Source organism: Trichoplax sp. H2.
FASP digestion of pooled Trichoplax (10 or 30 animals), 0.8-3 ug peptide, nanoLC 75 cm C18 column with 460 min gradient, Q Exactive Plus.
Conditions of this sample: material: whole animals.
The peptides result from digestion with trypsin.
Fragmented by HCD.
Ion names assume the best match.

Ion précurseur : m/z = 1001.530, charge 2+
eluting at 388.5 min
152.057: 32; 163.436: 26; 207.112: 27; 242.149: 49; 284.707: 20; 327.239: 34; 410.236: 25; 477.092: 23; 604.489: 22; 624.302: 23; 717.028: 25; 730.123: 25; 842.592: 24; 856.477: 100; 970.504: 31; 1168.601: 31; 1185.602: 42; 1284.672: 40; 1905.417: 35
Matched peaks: 856.477 -> y8; 970.504 -> y9 +N; 1185.602 -> y11 +NT; 1284.672 -> y12 +V; 242.149 -> b3 +ALG
Leading candidate: ALGLEFSVNTNPIEAGLEK (probable)
Modifications: none
Chemical formula: C89H144N22O30
Monoisotopic mass: 2001.0419 Da
Measured neutral mass: 2001.045 Da
Residues whose order the peaks leave open: A1-G3, L4-S7, N9-T10, P12-K19